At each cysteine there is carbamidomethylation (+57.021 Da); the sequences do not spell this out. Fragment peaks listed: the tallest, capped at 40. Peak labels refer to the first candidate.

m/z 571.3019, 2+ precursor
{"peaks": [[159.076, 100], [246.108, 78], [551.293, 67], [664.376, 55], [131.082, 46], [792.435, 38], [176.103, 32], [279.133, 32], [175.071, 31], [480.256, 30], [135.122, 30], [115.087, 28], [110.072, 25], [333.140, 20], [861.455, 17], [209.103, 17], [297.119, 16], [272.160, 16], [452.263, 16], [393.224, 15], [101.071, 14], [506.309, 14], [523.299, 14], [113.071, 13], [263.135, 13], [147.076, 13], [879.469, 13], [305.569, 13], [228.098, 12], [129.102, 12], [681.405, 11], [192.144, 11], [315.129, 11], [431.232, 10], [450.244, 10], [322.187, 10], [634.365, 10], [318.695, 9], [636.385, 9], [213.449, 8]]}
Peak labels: 101.071 [imm(Q)] | 110.072 [imm(H)] | 131.082 [a2] | 147.076 [int. SS-CO] | 159.076 [b2] | 175.071 [int. SS] | 176.103 [y1] | 209.103 [int. AH] | 246.108 [y2-NH3] | 263.135 [y2] | 272.160 [b3] | 322.187 [int. LAH] | 333.140 [y3-NH3] | 393.224 [int. ALAH] | 431.232 [b9-H2O++] | 450.244 [int. HALQ] | 452.263 [a5] | 480.256 [b5] | 523.299 [a6] | 551.293 [b6] | 636.385 [a7] | 664.376 [b7] | 792.435 [b8] | 861.455 [b9-H2O] | 879.469 [b9]
Match: SALAHALQSSR[Deamidated]
Posterior probability: 90%
PTMs: citrullination on R11
Molecular formula: C47H80N16O17
Error: +0.4 ppm
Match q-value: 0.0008
From protein: Myosin-1 (Myh1, Q5SX40)
Residues: 1334-1344
Observed mass: 1140.589 Da
Order not fixed by the main ion series: S1-A2, A4-H5

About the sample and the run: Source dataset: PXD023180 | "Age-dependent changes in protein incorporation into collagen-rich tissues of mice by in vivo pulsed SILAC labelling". The sample was prepared from Mus musculus. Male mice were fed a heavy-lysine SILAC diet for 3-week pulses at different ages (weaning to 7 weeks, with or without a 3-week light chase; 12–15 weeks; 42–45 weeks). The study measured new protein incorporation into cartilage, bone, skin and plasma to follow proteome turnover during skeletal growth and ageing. Protease used: trypsin. Method used for fragmentation: HCD.